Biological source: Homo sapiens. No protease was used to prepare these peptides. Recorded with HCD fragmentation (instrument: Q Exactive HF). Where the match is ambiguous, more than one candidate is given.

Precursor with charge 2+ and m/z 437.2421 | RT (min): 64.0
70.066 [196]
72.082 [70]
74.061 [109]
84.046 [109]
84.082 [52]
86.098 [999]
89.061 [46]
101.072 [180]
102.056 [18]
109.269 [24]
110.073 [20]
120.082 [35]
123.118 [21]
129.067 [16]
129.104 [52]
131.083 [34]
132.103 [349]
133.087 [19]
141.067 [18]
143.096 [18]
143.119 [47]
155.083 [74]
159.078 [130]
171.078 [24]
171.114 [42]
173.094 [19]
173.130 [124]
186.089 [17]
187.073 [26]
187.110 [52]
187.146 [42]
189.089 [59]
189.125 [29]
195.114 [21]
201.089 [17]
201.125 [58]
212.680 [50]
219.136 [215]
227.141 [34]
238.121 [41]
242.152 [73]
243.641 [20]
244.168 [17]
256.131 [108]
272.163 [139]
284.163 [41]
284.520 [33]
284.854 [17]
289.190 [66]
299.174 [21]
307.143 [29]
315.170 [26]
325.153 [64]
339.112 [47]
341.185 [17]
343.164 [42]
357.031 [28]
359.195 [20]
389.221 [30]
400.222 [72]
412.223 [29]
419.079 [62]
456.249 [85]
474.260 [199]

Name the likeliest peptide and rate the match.
TGIQPGTSL (firm)

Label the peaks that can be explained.
86.098 L/I immonium | 132.103 y1 | 219.136 y2 | 474.260 y5 | 70.066 P immonium | 101.072 Q immonium | 272.163 b3 | 159.078 b2 | 74.061 a1 | 84.046 Q-NH3 immonium | 256.131 int(PGT) | 456.249 y5-H2O | 155.083 int(PG) | 242.152 int(IQ) | 400.222 b4 | 189.089 int(TS) | 201.125 y2-H2O | 143.119 int(GI-CO) | 171.114 int(GI) | 343.164 int(PGTS) | 238.121 int(PGT-H2O) | 131.083 a2 | 171.078 int(TS-H2O) | 299.174 int(GIQ) | 359.195 y4-H2O | 141.067 b2-H2O | 244.168 a3